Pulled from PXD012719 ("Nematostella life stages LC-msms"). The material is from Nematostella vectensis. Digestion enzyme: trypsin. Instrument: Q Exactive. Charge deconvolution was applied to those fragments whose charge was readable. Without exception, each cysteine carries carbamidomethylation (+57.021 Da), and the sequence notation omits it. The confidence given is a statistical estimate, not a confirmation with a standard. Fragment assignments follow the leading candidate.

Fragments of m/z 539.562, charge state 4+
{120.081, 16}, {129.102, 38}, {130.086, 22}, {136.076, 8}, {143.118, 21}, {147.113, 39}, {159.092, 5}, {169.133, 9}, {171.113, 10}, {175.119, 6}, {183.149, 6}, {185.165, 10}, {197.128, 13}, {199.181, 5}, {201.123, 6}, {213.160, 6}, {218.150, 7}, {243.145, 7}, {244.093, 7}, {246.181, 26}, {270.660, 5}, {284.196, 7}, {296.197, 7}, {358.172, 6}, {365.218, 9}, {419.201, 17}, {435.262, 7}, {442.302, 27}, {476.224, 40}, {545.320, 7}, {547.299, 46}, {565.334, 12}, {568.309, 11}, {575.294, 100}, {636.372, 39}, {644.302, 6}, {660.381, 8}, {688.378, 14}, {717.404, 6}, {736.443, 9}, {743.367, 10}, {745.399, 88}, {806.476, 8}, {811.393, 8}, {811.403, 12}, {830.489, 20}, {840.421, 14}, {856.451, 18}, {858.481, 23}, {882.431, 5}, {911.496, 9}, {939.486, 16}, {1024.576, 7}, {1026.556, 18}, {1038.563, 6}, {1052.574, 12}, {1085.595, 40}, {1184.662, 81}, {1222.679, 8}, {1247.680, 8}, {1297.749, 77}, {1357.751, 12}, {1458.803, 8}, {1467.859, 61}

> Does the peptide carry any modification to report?
No modifications to list.

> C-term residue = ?
Lysine, i.e. K.

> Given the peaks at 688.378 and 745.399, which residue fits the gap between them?
The step is 57.021; glycine (G) has residue mass 57.021 and matches it.

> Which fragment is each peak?
y1 +K = 147.11; y2 +V = 246.18; y4 +PV = 442.30; y8²⁺ = 435.26; y10 +TD = 1085.60; y11 +V = 1184.66; y12 +I = 1297.75; y14 +GI = 1467.86; b3 +RFD = 419.20; b4 +G = 476.22; b5 +V = 575.29; b6 +L = 688.38; b7 +G = 745.40; b8 +I = 858.48; y1-H2O = 129.10; y1-NH3 = 130.09; a5 = 547.30; a6 = 660.38; a7 = 717.40; a8 = 830.49; internal LG-CO = 143.12; internal VP-CO = 169.13; internal LG = 171.11; internal VL-CO = 185.17; internal VP = 197.13; internal VT = 201.12; internal VL = 213.16; internal LGI = 284.20; internal VPV = 296.20; imm F = 120.08

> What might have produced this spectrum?
1) RFDGVLGIIVTDRDGVPVVK - 99%

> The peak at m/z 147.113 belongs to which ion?
m/z 147.113 is identified as y1, representing the last residue (K), charge 1+.

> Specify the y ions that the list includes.
y1, y2, y4, y8, y10, y11, y12 and y14.

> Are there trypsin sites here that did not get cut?
2 missed, following R1 and R13.